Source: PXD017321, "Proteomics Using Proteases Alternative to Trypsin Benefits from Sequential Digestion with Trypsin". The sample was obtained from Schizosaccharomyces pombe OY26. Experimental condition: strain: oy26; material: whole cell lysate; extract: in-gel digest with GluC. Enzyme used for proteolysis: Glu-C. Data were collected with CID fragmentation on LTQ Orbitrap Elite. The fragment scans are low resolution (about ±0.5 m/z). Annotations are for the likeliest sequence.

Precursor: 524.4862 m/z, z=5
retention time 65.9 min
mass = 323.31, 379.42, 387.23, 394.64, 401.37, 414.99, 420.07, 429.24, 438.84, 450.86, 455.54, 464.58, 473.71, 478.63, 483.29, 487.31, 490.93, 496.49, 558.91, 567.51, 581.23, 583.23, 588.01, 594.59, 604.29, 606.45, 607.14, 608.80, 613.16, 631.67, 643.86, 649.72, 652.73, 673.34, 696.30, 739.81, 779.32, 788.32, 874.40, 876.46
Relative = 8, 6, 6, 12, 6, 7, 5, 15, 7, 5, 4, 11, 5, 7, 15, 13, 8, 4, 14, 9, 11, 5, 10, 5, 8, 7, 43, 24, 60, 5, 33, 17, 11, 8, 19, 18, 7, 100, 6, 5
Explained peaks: 876.46: y7, 438.84: y7²⁺, 567.51: y9²⁺ +EK, 696.30: y12²⁺ +SGI, 739.81: y13²⁺ +S, 788.32: y14²⁺ +P, 558.91: y15³⁺ +V, 588.01: y16³⁺ +S, 607.14: y17³⁺ +G, 673.34: b6, 401.37: b7²⁺ +Q
Likeliest peptide: GLQRFAQGSVPSSGIEKPTVKRFE - very strong
PTMs: none
Monoisotopic mass: 2617.3976 Da
Intensity explained: 42%
Cleavages seen: 9 of 23
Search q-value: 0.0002
From protein: FACT complex subunit spt16 (spt16, O94267)
Location: 500-523
Measured neutral mass: 2617.395 Da
Stretches of unproven order: G1-A6, S13-I15, E16-K17, P18-E24